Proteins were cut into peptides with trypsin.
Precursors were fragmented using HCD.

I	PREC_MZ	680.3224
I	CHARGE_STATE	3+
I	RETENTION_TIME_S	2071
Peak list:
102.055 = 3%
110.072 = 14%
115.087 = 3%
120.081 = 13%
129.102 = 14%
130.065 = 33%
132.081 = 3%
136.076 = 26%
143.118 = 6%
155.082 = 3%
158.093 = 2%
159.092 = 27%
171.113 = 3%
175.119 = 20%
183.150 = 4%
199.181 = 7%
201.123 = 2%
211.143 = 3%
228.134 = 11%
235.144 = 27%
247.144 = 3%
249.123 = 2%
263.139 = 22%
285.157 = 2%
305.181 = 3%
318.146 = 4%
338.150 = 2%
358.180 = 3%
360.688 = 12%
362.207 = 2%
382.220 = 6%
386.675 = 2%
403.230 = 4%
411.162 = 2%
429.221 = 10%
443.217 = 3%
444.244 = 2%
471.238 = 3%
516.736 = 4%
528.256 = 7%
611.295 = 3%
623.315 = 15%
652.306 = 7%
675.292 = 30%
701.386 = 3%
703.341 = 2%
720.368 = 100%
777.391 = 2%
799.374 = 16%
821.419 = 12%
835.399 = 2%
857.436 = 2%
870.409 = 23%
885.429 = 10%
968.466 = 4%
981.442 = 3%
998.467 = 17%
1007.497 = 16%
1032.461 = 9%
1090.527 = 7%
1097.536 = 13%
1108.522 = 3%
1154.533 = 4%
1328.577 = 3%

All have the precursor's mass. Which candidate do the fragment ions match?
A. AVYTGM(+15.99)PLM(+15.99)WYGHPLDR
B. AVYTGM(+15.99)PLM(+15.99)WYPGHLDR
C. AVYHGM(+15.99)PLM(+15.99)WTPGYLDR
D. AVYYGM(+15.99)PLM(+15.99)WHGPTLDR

Candidate C, AVYHGM(+15.99)PLM(+15.99)WTPGYLDR. Matches among the b and y ions: 6 for A, 6 for B, 18 for C and 3 for D.

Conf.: 0.99
Peak labels: y6 (720.368); b6 (675.292); internal VY-28 (235.144); Imm-W (159.092); Imm-Y (136.076); internal VY (263.139); y1 (175.119); y8 (1007.497); y5 (623.315); Imm-H (110.072); y7 (821.419); y6^2 (360.688); b8 (885.429); b9 (1032.461); b5 (528.256); y9-64 (1090.527); a2 (143.118); b9-64 (968.466); internal PL-28 (183.150); internal PGY (318.146); b9^2 (516.736); y9 (1154.533); y3 (403.230); internal PG (155.082); b8^2 (443.217); b6-64 (611.295); b4 (471.238); internal M(+15.99)PL (358.180); internal PL (211.143); b2 (171.113); b6^2 (338.150); y1-17 (158.093); y6-17 (703.341); b7^2 (386.675); a8 (857.436)